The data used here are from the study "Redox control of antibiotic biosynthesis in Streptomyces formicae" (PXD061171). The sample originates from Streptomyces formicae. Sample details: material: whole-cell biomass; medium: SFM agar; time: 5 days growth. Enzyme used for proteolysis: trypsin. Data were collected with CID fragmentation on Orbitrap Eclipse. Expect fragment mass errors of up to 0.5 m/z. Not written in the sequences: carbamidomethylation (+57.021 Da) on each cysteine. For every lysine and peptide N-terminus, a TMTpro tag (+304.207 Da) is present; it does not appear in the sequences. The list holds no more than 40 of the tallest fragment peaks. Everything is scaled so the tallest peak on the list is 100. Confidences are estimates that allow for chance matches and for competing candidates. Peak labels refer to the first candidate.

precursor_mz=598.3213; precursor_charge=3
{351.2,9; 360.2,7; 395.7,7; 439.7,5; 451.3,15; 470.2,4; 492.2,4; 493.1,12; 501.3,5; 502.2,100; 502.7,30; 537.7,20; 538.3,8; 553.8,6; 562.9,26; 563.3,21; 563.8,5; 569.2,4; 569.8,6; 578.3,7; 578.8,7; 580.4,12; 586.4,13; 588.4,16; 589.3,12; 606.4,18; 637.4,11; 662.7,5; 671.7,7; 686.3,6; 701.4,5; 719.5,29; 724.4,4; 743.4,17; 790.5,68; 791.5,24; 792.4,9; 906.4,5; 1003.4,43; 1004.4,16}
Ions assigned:
- 470.2: y4
- 686.3: y6 +TD
- 743.4: y7 +G
- 906.4: y8 +Y
- 1003.4: y9 +P
- 502.2: y9++
- 537.7: y10++ +A
- 606.4: b3 +ITS
- 719.5: b4 +I
- 790.5: b5 +A
- 501.3: b2-H2O
- 588.4: b3-H2O
- 701.4: b4-H2O
- 578.3: a3
- 791.5: b5 isotope
- 1004.4: y9 isotope
Top hit: ITSIAPYGTDHASR (0.99)
Mods: only the fixed ones | Monoisotopic mass: 1791.9440 Da | Mass error: -1.1 ppm | Matched intensity: 61% | Backbone bonds with an ion: 7 of 13 | Species: Streptomyces formicae | Neutral mass: 1791.942 Da